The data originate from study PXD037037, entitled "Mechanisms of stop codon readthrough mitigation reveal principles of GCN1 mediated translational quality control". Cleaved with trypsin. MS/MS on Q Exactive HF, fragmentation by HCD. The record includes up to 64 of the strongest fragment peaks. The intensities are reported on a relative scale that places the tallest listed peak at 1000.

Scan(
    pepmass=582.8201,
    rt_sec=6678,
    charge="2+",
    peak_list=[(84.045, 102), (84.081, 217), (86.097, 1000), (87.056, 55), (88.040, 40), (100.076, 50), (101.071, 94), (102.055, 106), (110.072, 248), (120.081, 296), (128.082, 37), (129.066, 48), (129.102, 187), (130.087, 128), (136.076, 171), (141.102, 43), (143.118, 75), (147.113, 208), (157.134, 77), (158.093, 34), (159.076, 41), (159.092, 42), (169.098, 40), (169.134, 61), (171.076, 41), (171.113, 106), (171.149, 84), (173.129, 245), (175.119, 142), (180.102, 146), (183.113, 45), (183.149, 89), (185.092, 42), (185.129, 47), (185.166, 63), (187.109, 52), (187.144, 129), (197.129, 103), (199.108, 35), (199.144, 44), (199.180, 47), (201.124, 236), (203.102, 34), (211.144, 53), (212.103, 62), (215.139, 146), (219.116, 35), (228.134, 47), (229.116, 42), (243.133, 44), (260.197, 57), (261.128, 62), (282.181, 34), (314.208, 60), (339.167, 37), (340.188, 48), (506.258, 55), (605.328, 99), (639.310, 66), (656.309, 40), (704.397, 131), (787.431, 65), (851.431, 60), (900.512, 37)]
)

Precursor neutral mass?
1163.626 Da, calculated as (m/z − 1.00728) × 2.

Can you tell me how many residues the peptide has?
The peptide has 10 residues.

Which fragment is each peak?
* 175.119 = y1 +R
* 506.258 = y4 +ETT
* 605.328 = y5 +V
* 704.397 = y6 +V
* 851.431 = y7 +M[Oxidation]
* 201.124 = b2 +SL
* 314.208 = b3 +L
* 158.093 = y1-17
* 787.431 = y7-64
* 900.512 = y8-64
* 183.113 = b2-18
* 173.129 = a2
* 84.045 = E-18 immonium
* 86.097 = L/I immonium
* 102.055 = E immonium

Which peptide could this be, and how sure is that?
SLLM[Oxidation]VVETTR
Match confidence: almost certain
Lower-ranked matches: n/a

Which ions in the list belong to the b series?
b2 and b3.

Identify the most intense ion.
m/z 86.097 is L/I immonium: the immonium ion of leucine or isoleucine.

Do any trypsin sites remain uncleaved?
No.